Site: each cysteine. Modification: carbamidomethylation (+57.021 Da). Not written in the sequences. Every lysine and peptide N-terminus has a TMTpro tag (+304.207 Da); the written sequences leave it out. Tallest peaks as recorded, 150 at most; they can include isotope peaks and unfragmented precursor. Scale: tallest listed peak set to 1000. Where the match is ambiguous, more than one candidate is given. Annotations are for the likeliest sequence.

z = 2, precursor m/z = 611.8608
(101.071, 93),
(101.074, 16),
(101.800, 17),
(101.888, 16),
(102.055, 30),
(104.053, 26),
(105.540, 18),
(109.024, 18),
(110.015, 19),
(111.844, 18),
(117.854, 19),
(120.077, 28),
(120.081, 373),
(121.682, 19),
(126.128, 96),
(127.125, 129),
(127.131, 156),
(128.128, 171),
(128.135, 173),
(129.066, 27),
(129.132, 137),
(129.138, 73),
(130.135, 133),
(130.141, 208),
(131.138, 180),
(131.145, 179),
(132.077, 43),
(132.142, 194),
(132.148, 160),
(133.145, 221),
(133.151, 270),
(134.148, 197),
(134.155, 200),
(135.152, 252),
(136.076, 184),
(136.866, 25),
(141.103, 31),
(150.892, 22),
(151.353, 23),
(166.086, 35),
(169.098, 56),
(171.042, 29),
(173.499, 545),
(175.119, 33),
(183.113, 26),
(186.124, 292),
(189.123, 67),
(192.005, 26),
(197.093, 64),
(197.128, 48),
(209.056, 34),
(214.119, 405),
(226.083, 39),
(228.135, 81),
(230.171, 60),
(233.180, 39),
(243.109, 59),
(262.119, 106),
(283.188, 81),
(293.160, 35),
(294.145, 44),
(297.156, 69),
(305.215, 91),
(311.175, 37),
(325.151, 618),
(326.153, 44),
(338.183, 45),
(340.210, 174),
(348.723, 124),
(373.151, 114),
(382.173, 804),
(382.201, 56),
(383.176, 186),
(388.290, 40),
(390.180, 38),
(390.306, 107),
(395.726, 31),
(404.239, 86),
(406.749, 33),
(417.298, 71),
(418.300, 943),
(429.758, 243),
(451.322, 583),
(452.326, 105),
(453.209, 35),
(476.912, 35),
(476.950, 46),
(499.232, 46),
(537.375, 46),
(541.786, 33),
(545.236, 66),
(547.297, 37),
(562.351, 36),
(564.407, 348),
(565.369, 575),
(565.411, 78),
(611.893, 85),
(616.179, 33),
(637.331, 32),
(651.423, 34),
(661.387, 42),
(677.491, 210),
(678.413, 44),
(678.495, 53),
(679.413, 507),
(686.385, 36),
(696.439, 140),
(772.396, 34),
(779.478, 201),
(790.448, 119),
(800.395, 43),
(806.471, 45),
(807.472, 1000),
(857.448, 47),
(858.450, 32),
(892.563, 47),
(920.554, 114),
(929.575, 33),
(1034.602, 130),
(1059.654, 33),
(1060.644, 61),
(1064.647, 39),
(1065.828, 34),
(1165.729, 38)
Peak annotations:
imm(Q) 101.071
imm(F) 120.081
reporter 126.128
reporter 127.125
reporter 127.131
reporter 128.128
reporter 128.135
reporter 129.132
reporter 129.138
reporter 130.135
reporter 130.141
reporter 131.138
reporter 131.145
reporter 132.142
reporter 132.148
reporter 133.145
reporter 133.151
reporter 134.148
reporter 134.155
reporter 135.152
y2 189.123
cleaved tag 305.215
int(FNQ) 390.180
a1 390.306
b1 418.300
a2 537.375
b2 565.369
a3 651.423
b3 679.413
a4 779.478
b4-NH3 790.448
b4 807.472
a5 892.563
b5 920.554
b6 1034.602
Proposed sequence: LFNQINVA, 0.95
Mods: only the fixed ones
Calculated mass: 1221.7042 Da
Precursor mass error: +2.3 ppm
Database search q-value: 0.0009
Organism: Mus musculus
Observed mass: 1221.707 Da
Stretches of unproven order: V7-A8

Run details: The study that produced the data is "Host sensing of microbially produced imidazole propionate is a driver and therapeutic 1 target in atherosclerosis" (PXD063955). Organism: Mus musculus. Protein digestion was performed with trypsin. Note that the data were acquired on Orbitrap Fusion with HCD fragmentation.